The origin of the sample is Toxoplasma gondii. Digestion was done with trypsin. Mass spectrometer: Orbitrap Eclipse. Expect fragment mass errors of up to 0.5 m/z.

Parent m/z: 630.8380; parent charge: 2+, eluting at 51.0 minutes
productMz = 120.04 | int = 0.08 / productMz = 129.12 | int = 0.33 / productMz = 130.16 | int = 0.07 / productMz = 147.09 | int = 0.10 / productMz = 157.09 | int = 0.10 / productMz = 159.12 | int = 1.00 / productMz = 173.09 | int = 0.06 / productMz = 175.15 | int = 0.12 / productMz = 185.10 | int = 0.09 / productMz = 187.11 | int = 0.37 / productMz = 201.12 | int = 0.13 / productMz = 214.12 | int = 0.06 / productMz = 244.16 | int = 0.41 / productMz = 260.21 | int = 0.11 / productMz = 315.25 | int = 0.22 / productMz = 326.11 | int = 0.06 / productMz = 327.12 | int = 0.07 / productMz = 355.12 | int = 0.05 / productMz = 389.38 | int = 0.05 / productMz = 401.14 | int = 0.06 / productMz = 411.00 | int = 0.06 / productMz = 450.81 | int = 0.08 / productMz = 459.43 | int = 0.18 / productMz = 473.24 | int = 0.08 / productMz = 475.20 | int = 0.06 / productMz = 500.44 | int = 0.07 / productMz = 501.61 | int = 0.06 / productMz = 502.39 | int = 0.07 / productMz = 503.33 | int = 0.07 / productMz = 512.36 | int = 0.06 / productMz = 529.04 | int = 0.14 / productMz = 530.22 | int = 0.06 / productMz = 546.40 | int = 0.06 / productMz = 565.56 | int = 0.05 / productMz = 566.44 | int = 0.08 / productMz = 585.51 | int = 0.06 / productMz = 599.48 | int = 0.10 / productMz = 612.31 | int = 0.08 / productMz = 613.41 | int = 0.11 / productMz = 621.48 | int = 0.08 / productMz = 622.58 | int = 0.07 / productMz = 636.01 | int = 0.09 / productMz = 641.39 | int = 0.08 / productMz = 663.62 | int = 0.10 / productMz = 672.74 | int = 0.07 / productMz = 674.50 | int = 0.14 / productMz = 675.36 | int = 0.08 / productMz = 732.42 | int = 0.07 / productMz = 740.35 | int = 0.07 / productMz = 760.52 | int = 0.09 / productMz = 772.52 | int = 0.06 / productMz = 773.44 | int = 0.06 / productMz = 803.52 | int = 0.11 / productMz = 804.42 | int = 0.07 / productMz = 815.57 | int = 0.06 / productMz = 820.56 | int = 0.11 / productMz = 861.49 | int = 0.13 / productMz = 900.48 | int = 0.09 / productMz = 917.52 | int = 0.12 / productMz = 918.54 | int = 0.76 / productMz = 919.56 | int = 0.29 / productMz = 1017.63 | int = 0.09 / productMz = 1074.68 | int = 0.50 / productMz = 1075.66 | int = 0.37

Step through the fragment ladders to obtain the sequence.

Precursor at m/z 630.8380 and 2+, hence neutral mass 1259.661 Da.

Starting from water plus a proton (19.018), the y series reads from the C-terminus:
y1 147.09: +128.07 = K/Q
y2 260.21: +113.12 = L/I
y3 389.38: +129.17 = E
y4 502.39: +113.01 = L/I
y6 760.52: +258.13 = possibly E + E
y7 861.49: +100.97 = T
y8 918.54: +57.05 = G
y9 1017.63: +99.09 = V
y10 1074.68: +57.05 = G
From the end of the y ladder to the whole peptide (MH+): 185.99 = maybe W, or A + D, or E + G, or S + V; order not shown

b-ion ladder, read starting at the N-terminus, from a single proton (1.007):
b ion 187.11: +186.10 = maybe W, or A + D, or E + G, or S + V; order not shown
b ion 244.16: +57.05 = G

Result: (186.10 Da)GVGT(258.13 Da)LEL(K/Q), incomplete where a mass is shown. Any L could be I.

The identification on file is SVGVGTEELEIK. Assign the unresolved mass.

SV accounts for the 186.10 gap (calc. 186.100).
EE accounts for the 258.13 gap (calc. 258.085).
Its calculated mass is 1259.661 Da, and the precursor gives 1259.661.

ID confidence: 0.99
Ion assignments:
* 129.12 = y1-H2O+
* 147.09 = y1+
* 159.12 = a2+
* 187.11 = b2+
* 244.16 = b3+
* 260.21 = y2+
* 315.25 = a4+
* 389.38 = y3+
* 450.81 = y8-H2O++
* 502.39 = y4+
* 529.04 = y10-H2O++
* 612.31 = b7-H2O+
* 613.41 = y5-H2O+
* 760.52 = y6+
* 861.49 = y7+
* 900.48 = y8-H2O+
* 918.54 = y8+
* 919.56 = y8+ iso1
* 1017.63 = y9+
* 1074.68 = y10+
* 1075.66 = y10+ iso1